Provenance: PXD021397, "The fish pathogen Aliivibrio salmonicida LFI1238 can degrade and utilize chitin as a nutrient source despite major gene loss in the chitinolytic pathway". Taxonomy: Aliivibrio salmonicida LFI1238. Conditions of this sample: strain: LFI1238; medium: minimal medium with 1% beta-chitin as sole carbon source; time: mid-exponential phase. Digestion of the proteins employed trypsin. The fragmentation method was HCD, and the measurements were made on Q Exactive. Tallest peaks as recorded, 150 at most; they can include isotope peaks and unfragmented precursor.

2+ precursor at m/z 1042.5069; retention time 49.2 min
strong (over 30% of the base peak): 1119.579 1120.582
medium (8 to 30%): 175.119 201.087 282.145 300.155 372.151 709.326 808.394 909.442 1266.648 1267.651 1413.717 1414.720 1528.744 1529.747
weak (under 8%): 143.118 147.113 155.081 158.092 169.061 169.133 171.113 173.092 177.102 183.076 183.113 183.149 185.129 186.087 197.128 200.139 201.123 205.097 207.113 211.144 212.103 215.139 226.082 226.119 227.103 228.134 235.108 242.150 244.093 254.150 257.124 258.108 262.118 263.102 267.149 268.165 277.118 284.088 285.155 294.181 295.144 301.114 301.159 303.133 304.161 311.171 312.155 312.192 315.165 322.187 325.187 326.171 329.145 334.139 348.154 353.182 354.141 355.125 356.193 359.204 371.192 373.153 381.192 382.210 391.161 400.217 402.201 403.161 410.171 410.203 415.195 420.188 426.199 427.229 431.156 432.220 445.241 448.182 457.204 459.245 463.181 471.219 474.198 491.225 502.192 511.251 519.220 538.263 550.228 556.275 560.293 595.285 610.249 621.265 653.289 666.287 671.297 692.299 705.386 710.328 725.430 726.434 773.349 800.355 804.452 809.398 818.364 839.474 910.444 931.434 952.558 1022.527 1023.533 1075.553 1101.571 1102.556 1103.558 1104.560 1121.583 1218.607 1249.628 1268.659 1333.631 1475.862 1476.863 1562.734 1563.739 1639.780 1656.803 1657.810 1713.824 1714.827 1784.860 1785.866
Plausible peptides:
#1 EAVAGQDFFPLTVNYQER [99%]
Elemental formula: C94H138N24O30
Calculated mass: 2083.0011 Da
Error: -0.9 ppm
Explained intensity: 80%
Bonds covered: 16 of 17
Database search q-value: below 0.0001
Source protein: Polyribonucleotide nucleotidyltransferase (pnp, B6ENE6)
Taxon: Aliivibrio salmonicida
Peaks accounted for:
143.118	internal AV-CO
158.092	y1-NH3
171.113	internal AV
173.092	a2
175.119	y1
183.076	b2-H2O
183.113	internal TV-H2O
183.149	internal PL-CO
186.087	internal GQ
197.128	internal LT-H2O
201.087	b2
201.123	internal TV
211.144	internal PL
215.139	internal LT
228.134	internal VAG
235.108	internal DF-CO
242.150	internal AVA
244.093	internal QD
257.124	internal AGQ
258.108	internal QE
263.102	internal DF
267.149	internal FF-CO
282.145	b3-H2O
294.181	internal PLT-H2O
295.144	internal FF
300.155	b3
301.114	internal GQD
301.159	b3 M+1
304.161	y2
312.192	internal PLT
315.165	internal TVN
353.182	b4-H2O
356.193	internal VAGQ
371.192	b4
372.151	internal AGQD
373.153	internal AGQD M+1
391.161	internal QDF
410.171	internal DFF
410.203	b5-H2O
415.195	y3-NH3
432.220	y3
448.182	internal GQDF
538.263	b6-H2O
556.275	b6
560.293	y9++
595.285	y4
653.289	b7-H2O
671.297	b7
692.299	y5-NH3
709.326	y5
710.328	y5 M+1
800.355	b8-H2O
808.394	y6
809.398	y6 M+1
818.364	b8
909.442	y7
910.444	y7 M+1
1022.527	y8
1023.533	y8 M+1
1101.571	y9-H2O
1102.556	y9-NH3
1103.558	y9-NH3 M+1
1104.560	y9-NH3 M+2
1119.579	y9
1120.582	y9 M+1
1121.583	y9 M+2
1249.628	y10-NH3
1266.648	y10
1267.651	y10 M+1
1268.659	y10 M+2
1413.717	y11
1414.720	y11 M+1
1528.744	y12
1529.747	y12 M+1
1639.780	y13-NH3
1656.803	y13
1657.810	y13 M+1
1713.824	y14
1714.827	y14 M+1
1784.860	y15
1785.866	y15 M+1